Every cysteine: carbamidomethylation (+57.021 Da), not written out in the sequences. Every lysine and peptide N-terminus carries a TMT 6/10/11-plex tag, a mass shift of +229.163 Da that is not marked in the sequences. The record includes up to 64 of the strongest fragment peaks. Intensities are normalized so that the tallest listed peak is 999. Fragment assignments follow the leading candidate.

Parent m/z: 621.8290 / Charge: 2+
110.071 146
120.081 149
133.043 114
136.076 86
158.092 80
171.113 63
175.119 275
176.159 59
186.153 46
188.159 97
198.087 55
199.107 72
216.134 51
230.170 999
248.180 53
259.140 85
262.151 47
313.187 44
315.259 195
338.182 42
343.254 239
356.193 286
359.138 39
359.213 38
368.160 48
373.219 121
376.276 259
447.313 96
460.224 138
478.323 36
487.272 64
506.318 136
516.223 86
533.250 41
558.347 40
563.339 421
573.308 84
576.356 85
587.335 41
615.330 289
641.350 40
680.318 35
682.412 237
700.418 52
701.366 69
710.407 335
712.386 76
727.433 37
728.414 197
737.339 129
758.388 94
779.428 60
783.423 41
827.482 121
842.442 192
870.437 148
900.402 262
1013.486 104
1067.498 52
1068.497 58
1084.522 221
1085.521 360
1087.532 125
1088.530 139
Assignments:
175.119 y1+
373.219 y3+
533.250 y4+
680.318 y5+
737.339 y6+
900.402 y7+
343.254 b1+
506.318 b2+
563.339 b3+
710.407 b4+
870.437 b5+
158.092 y1-NH3+
259.140 y2-NH3+
356.193 y3-NH3+
516.223 y4-NH3+
315.259 a1+
478.323 a2+
682.412 a4+
842.442 a5+
359.138 internal-CPT
368.160 internal-YGF
120.081 imm(F)
133.043 imm(C(cam))
136.076 imm(Y)
230.170 whole tag
Candidates, best first:
1. LYGFCPTR: 99%
Formula: C54[13C]4H88N13[15N]O14S; Calculated monoisotopic mass: 1241.6430 Da; Precursor mass error: +0.4 ppm; Bond coverage: 6 of 7; Neutral mass: 1241.643 Da; Residues the ladder does not order: P6-T7
Likely co-fragmented peptide: DDLQGAQSEIEAK/3 at m/z 621.34, with y1+ 376.276, y2+ 447.313, b2+ 460.224, b3+ 573.308, y3+ 576.356, b4+ 701.366, b5+ 758.388

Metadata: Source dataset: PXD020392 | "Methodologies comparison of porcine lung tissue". Organism: Sus scrofa domesticus. Sample details: material: lung tissue; tmt mix: control and hydrogen sulfide inhalation lung samples; fraction: fraction 4. Enzyme used for proteolysis: trypsin. Mass spectrometer Orbitrap Fusion Lumos, fragmentation HCD.